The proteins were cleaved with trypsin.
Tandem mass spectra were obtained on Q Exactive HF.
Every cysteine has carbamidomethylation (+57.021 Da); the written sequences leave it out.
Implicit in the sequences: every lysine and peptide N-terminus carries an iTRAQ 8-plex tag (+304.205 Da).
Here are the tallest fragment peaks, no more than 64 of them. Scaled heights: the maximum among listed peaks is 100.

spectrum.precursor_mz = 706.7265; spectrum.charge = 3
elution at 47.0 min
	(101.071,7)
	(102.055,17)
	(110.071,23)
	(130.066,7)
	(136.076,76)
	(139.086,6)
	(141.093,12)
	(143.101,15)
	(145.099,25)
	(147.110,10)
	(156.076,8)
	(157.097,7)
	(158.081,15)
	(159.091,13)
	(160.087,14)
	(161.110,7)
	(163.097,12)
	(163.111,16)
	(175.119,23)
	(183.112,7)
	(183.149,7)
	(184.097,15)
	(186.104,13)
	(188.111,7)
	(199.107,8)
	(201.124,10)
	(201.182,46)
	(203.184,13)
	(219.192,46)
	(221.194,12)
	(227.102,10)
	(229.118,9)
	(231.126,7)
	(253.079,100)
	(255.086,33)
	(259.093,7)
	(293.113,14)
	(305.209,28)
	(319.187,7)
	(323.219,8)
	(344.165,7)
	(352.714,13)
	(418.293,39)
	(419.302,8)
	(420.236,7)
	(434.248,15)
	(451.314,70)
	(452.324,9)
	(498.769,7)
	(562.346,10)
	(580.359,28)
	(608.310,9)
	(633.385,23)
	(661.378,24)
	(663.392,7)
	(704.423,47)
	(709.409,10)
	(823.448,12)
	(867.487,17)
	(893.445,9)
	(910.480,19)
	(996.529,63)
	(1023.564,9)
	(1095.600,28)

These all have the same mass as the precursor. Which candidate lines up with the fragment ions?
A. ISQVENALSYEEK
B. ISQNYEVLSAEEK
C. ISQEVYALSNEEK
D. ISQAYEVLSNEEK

Best fit: D
Ion types: b and y; matched: 5 for A, 8 for B, 9 for C and 12 for D.

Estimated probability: 0.99
Interpreted peaks: 101.07 = imm Q; 102.06 = imm E; 136.08 = imm Y; 418.29 = b1; 451.31 = y1; 562.35 = y2-H2O; 580.36 = y2; 633.39 = b3; 704.42 = b4; 709.41 = y3; 823.45 = y4; 867.49 = b5; 893.45 = y5-NH3; 910.48 = y5; 996.53 = b6; 1023.56 = y6; 1095.60 = b7